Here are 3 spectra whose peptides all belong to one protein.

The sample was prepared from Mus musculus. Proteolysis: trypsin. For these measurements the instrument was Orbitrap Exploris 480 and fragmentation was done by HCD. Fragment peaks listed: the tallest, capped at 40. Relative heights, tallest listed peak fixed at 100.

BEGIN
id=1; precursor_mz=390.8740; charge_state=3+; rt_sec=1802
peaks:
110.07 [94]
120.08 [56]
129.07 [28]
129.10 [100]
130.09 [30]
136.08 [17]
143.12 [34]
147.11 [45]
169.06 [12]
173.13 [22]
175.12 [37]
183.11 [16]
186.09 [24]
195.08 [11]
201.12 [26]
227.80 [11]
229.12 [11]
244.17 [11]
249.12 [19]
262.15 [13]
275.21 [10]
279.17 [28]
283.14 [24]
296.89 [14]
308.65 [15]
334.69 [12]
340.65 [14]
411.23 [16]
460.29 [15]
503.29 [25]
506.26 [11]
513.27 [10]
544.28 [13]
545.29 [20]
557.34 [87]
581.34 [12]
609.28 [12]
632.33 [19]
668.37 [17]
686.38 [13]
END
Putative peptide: AGQEVEPGQKK
Confidence: 99%
Could also be: none found
Identified fragments:
b2+ 129.07
y1-H2O+ 129.10
y1-NH3+ 130.09
y1+ 147.11
y2+ 275.21
y5++ 279.17
internal-PGQ 283.14
y6-H2O++ 334.69
internal-PGQK 411.23
y4+ 460.29
y5+ 557.34
y6-H2O+ 668.37
y6+ 686.38

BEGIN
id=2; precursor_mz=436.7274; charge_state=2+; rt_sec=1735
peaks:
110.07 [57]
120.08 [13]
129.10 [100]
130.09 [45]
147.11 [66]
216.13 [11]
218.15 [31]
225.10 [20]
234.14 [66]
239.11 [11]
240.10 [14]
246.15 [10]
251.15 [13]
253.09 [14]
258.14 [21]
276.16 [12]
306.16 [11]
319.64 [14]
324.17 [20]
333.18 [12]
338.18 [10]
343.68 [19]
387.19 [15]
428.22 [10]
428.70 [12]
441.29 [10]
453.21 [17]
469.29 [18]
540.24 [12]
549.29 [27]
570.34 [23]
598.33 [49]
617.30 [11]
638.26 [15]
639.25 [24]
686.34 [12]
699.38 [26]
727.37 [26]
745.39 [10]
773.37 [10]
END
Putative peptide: VSHLSDSK
Confidence: 99%
Could also be: none found
Identified fragments:
Imm-H 110.07
y1-H2O+ 129.10
y1-NH3+ 130.09
y1+ 147.11
y2-H2O+ 216.13
internal-SH 225.10
y2+ 234.14
internal-HL 251.15
b3-H2O+ 306.16
b3+ 324.17
internal-SHL 338.18
y6++ 343.68
y7++ 387.19
parent-NH3++ 428.22
internal-HLSD 453.21
y5+ 549.29
y6+ 686.34
y7+ 773.37

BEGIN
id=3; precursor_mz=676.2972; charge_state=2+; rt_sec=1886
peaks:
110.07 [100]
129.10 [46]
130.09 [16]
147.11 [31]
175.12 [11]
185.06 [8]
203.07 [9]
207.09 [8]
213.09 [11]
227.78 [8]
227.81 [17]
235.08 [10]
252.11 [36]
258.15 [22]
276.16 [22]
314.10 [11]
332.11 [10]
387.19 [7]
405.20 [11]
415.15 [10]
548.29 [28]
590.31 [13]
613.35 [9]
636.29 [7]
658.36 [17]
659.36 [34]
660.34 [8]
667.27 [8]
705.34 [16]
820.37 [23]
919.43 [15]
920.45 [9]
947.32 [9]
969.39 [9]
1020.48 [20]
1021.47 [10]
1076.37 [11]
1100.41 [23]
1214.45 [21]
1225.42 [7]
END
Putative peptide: DSETVDDKGEEK
Confidence: 99%
Could also be: none found
Identified fragments:
y1-H2O+ 129.10
y1-NH3+ 130.09
y1+ 147.11
b2-H2O+ 185.06
b2+ 203.07
y2-H2O+ 258.15
y2+ 276.16
b3-H2O+ 314.10
b3+ 332.11
y3-H2O+ 387.19
y3+ 405.20
b4-H2O+ 415.15
y5+ 590.31
y6+ 705.34
y7+ 820.37
y8+ 919.43
y9+ 1020.48

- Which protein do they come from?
  Protein RRP5 homolog (Pdcd11, Q6NS46).